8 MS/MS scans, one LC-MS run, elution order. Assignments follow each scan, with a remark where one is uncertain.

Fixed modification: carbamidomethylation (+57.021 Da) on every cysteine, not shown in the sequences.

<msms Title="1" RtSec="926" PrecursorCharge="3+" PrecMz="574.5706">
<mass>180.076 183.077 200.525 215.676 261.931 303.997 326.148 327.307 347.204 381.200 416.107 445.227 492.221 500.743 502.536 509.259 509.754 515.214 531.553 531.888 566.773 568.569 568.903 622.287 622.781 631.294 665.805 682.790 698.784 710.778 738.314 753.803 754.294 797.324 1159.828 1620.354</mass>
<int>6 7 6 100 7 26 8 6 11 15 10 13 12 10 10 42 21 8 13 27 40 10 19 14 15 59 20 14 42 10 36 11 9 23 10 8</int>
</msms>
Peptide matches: no peptide assigned

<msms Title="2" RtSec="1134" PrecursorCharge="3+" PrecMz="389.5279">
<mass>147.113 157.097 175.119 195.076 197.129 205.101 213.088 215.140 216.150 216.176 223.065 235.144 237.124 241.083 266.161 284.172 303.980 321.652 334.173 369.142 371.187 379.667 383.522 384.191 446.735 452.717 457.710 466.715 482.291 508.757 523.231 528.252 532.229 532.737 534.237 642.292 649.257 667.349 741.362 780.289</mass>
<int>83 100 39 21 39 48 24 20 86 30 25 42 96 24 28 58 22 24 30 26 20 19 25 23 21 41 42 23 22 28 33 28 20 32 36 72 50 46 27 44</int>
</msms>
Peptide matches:
* QEEIDNYKK (confidence 25%)
Peaks accounted for:
147.11	y1
241.08	b2-NH3
334.17	y5++
369.14	b3-H2O
383.52	precursor-H2O+++
667.35	y5

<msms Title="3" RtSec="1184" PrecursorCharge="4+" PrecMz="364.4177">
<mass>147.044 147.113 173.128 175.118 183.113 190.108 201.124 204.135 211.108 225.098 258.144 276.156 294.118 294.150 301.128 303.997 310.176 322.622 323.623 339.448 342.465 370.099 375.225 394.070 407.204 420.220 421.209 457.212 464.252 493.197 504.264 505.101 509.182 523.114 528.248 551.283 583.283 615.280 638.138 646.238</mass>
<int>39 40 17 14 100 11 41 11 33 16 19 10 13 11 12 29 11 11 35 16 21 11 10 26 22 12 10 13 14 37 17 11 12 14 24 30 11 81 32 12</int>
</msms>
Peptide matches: no reliable match

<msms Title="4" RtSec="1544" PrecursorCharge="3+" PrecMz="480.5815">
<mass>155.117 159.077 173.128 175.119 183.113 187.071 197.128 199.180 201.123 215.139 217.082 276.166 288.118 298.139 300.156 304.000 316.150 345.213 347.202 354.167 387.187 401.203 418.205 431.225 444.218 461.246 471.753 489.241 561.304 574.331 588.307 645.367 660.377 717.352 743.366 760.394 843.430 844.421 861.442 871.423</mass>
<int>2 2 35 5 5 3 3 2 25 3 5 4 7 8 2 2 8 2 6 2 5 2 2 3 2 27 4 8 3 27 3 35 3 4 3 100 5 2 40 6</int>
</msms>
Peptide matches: unidentified
Seems to contain ions of: VTDALNATR [z=2] - y1 175.12, b2 201.12, y2 276.17, b3 316.15, y3 347.20, b4 387.19, y4 461.25, y5 574.33, y6 645.37, y7 760.39, y8 861.44

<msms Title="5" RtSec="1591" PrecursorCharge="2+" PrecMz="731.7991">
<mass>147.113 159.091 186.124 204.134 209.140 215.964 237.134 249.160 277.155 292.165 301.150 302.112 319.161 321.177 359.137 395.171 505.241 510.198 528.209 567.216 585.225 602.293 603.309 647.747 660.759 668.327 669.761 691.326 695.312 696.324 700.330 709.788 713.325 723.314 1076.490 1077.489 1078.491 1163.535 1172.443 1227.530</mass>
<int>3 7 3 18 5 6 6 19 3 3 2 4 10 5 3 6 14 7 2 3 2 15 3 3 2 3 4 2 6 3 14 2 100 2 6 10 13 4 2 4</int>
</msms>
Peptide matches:
* ASSCESYDYPQR (confidence 55%)
Peaks accounted for: no ion series assigned

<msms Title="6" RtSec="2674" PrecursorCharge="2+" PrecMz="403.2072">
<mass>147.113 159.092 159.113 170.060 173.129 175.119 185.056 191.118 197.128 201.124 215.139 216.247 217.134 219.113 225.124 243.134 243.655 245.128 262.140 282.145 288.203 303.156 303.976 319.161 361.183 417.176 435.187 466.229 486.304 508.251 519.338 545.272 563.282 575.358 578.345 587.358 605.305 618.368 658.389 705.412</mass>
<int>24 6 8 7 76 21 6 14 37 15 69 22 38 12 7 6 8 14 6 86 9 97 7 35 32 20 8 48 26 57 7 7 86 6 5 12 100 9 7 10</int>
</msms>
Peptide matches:
* ELPFGDK (confidence 90%)
Cleavages seen: 5 of 6
Peaks accounted for:
147.11	y1
215.14	a2
225.12	b2-H2O
243.13	b2
262.14	y2
282.15	y5++
319.16	y3
417.18	int(PFGD)
466.23	y4
545.27	y5-H2O
563.28	y5

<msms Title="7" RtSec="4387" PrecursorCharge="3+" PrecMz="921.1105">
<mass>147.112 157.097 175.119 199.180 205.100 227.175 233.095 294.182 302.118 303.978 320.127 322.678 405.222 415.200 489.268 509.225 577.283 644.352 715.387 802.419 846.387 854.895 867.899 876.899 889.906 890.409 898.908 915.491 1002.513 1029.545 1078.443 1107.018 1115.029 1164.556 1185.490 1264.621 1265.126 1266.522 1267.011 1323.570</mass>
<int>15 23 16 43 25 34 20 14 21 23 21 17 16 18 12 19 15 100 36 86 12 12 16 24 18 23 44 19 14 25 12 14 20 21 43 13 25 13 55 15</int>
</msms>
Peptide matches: no peptide assigned

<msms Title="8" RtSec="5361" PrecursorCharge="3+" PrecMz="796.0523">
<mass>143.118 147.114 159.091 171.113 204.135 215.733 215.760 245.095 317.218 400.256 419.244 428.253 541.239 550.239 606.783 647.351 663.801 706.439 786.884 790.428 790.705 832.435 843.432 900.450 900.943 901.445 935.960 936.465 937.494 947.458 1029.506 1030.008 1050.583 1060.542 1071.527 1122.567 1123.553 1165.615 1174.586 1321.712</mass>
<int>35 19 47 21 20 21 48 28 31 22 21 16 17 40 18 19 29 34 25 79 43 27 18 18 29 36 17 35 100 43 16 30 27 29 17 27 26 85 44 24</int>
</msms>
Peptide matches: no confident match

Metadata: Taxonomy: Bos taurus. Holstein bull calves were fed a high or moderate plane of nutrition for the first 12 weeks of life. Testes parenchyma proteomes were compared to see how early life nutrition affects testicular development. Experimental condition: material: testes parenchyma. The digesting enzyme was trypsin. Run on Q Exactive, fragmented with HCD.